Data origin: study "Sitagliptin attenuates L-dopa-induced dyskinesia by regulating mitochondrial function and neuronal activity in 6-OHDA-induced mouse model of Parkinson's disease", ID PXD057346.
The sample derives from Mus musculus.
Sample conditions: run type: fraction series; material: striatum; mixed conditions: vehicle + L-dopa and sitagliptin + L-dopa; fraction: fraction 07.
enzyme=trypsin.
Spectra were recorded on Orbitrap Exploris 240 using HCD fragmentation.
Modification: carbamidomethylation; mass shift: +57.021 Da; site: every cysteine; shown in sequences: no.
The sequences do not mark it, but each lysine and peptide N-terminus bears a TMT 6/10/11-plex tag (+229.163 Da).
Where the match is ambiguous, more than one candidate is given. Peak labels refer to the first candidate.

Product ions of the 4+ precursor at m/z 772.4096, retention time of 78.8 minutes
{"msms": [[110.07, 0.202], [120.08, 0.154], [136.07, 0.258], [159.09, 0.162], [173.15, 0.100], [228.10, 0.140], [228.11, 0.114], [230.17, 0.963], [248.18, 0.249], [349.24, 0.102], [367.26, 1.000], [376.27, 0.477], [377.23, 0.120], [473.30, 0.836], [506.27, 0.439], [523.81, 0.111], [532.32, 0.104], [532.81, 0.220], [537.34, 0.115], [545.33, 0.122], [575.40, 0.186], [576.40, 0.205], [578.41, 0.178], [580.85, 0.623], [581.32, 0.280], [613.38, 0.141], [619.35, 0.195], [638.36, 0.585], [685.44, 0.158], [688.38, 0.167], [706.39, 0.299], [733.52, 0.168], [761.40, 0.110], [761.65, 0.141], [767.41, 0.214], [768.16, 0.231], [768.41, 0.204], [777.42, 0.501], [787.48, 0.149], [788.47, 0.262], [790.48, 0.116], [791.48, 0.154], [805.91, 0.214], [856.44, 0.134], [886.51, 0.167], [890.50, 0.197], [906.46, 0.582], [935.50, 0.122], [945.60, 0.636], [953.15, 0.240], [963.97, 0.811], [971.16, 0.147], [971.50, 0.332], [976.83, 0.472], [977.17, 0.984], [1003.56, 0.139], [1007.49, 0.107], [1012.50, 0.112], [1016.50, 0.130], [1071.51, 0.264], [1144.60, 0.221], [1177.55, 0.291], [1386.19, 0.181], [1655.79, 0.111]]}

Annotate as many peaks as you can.
376.27	y(1)
733.52	y(2)
367.26	y(2)^2
945.60	y(4)
473.30	y(4)^2
537.34	y(5)^2
580.85	y(6)^2
638.36	y(7)^2
805.91	y(10)^2
856.44	y(11)^2
377.23	b(1)
506.27	b(2)
619.35	b(3)
706.39	b(4)
777.42	b(5)
890.50	b(6)
523.81	b(7)^2
581.32	b(8)^2
767.41	b(12)^2
906.46	b(14)^2
963.97	b(15)^2
1007.49	b(16)^2
1071.51	b(17)^2
1177.55	b(19)^2
1012.50	y(14)-NH3^2
688.38	b(4)-H2O
1144.60	b(8)-NH3
349.24	a(1)
768.16	precursor-NH3^4
120.08	immonium F
136.07	immonium Y
230.17	cleaved tag
768.41	precursor-NH3^4 13C

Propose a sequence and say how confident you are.
FEISAIRDLTTGYDDSQPDKK, near certain

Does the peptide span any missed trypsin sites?
2 skipped, after R7 and K20.

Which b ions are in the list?
b1, b2, b3, b4, b5, b6, b7, b8, b12, b14, b15, b16, b17 and b19.

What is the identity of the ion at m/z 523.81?
m/z 523.81, ion b(7)^2, the first 7 residues (FEISAIR), charge 2+.